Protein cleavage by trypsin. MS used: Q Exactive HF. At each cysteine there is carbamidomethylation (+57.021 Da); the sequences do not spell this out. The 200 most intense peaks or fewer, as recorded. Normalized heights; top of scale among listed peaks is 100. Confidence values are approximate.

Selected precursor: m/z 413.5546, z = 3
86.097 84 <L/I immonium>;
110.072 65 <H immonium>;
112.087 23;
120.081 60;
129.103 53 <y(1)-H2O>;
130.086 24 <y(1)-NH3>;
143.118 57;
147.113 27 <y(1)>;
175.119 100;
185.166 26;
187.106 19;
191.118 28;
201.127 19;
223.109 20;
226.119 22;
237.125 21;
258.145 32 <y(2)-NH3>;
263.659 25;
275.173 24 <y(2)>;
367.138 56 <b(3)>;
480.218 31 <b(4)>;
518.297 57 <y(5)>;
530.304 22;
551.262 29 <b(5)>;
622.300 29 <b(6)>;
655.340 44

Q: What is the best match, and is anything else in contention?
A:
1. DNHIAAVGSVQK (near certain)

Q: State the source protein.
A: Probable nicotinate-nucleotide pyrophosphorylase [carboxylating] (nadC, A0A0H2ZQE9, Streptococcus pneumoniae), residues 174 to 185.

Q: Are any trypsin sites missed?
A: Missed sites: 0.

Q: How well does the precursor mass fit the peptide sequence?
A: The m/z calculates to 413.5544, so the error is +0.4 ppm.

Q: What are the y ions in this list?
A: y1, y2 and y5.